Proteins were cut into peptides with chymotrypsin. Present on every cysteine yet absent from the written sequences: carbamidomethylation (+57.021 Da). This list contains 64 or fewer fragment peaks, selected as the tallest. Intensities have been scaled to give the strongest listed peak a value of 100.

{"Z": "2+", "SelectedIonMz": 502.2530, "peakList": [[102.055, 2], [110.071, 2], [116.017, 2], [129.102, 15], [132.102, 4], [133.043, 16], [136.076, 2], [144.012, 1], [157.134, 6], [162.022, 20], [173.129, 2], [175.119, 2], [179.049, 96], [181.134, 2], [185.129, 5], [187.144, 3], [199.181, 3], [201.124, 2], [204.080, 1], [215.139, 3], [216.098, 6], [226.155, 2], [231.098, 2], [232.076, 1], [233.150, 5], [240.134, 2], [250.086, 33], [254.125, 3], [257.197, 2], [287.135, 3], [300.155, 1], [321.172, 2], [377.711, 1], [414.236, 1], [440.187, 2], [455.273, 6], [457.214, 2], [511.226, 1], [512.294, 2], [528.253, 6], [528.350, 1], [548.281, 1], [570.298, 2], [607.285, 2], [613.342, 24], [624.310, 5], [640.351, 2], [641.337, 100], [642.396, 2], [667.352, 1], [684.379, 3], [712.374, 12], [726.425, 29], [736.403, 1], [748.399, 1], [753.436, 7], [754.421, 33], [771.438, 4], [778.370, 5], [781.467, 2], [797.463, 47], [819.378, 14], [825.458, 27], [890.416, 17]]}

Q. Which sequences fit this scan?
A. IANRGEIAC
Match confidence: confident

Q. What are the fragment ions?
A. 102.055 imm(E); 133.043 imm(C(cam)); 157.134 a2; 179.049 y1; 185.129 b2; 232.076 y2-H2O; 250.086 y2; 300.155 int. GEI; 321.172 b6^2; 377.711 b7^2; 455.273 b4; 457.214 int. NRGE; 512.294 b5; 613.342 a6; 624.310 b6-NH3; 641.337 b6; 726.425 a7; 736.403 b7-H2O; 754.421 b7; 797.463 a8; 819.378 y7; 825.458 b8; 890.416 y8

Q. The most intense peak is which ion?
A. Ion: b6. m/z: 641.337. Corresponds to the first 6 residues (IANRGE), charge 1+.

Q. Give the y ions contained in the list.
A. y1, y2, y7 and y8.